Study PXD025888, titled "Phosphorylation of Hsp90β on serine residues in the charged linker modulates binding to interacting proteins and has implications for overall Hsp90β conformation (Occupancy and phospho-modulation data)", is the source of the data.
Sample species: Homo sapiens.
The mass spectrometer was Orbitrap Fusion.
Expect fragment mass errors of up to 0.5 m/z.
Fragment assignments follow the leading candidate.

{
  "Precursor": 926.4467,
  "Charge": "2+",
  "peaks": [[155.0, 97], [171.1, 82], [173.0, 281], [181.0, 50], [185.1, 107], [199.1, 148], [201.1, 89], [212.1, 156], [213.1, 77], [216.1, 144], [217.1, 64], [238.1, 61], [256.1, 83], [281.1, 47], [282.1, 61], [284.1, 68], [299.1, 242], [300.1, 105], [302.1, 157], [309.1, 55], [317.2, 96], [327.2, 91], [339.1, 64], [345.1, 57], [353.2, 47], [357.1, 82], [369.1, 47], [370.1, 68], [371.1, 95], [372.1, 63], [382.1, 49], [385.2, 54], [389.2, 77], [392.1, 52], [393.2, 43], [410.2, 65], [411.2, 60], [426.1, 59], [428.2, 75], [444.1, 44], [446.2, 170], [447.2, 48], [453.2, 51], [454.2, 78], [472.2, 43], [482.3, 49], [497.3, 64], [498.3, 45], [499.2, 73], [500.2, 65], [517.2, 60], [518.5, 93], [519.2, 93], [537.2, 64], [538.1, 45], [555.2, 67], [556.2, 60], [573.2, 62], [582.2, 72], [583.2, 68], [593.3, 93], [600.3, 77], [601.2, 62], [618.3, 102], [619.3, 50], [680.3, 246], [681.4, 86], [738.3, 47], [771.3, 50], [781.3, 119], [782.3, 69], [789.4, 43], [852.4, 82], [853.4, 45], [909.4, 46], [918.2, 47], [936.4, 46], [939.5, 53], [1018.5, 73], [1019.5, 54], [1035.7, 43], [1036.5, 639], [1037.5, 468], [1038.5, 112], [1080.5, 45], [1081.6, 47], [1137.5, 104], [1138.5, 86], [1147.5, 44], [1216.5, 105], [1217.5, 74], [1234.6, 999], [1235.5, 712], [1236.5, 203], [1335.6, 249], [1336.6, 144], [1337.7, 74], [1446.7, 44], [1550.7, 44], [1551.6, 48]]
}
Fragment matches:
| m/z | ion |
|---|---|
| 212.1 | y2 |
| 299.1 | y3 |
| 446.2 | y4 |
| 593.3 | y5 |
| 680.3 | y6 |
| 781.3 | y7 |
| 852.4 | y8 |
| 939.5 | y9 |
| 1036.5 | y10 |
| 519.2 | y10^2 |
| 1137.5 | y11 |
| 1234.6 | y12 |
| 1335.6 | y13 |
| 1550.7 | y15 |
| 173.0 | b2 |
| 302.1 | b3 |
| 389.2 | b4 |
| 517.2 | b5 |
| 618.3 | b6 |
| 281.1 | y3-18 |
| 282.1 | y3-17 |
| 428.2 | y4-18 |
| 1018.5 | y10-18 |
| 1216.5 | y12-18 |
| 1446.7 | y14-17 |
| 284.1 | b3-18 |
| 371.1 | b4-18 |
| 499.2 | b5-18 |
| 600.3 | b6-18 |
| 155.0 | b2-18 or y1 |
| 447.2 | y4+i |
| 619.3 | b6+i |
| 681.4 | y6+i |
| 782.3 | y7+i |
| 853.4 | y8+i |
| 1037.5 | y10+i |
| 1138.5 | y11+i |
| 1235.5 | y12+i |
| 1336.6 | y13+i |
| 1551.6 | y15+i |
Possible identities:
1) TAESQTPTPSATSFFSGK[Label:13C(6)15N(2)]	0.99
Formula: C74[13C]6H122N18[15N]2O30 | Error: +0.6 ppm | Share of listed intensity explained: 62% | Bond coverage: 15 of 17 | Neutral mass: 1850.879 Da